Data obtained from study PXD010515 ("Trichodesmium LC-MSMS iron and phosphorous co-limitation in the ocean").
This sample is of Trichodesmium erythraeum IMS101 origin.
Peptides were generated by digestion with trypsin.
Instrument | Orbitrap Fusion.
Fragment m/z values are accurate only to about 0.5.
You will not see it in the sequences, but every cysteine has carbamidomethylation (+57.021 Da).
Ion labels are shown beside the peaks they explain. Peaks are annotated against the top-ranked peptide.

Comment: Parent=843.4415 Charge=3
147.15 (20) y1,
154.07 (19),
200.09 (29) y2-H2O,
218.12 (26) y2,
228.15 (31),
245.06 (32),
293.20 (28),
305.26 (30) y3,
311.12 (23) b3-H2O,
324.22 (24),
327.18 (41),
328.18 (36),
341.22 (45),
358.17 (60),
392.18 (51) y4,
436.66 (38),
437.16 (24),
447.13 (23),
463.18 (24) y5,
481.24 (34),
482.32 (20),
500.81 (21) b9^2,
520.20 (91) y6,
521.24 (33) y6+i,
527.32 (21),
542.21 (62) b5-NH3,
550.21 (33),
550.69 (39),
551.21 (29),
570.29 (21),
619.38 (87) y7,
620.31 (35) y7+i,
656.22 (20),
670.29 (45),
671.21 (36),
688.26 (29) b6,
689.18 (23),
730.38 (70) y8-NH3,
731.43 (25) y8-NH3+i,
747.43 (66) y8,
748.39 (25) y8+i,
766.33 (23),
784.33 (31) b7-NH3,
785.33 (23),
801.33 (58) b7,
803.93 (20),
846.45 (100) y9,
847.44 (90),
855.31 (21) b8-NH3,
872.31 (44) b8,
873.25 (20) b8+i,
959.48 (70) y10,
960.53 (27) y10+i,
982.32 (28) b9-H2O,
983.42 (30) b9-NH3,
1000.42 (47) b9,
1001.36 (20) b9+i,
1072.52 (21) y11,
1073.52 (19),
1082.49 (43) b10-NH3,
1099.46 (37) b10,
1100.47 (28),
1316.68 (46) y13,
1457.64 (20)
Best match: QLSDDEIAQVIDEIIVQVGASSAK
Probability: 99%
Modified residues: none
Theoretical neutral mass: 2527.3017 Da
Precursor mass error: +0.4 ppm
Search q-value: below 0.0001
Protein: GatB/Yqey (Tery_0596, Q118N4)
Species: Trichodesmium erythraeum
Observed mass: 2527.303 Da
Order not shown by the fragments: Q1-E6, D12-E13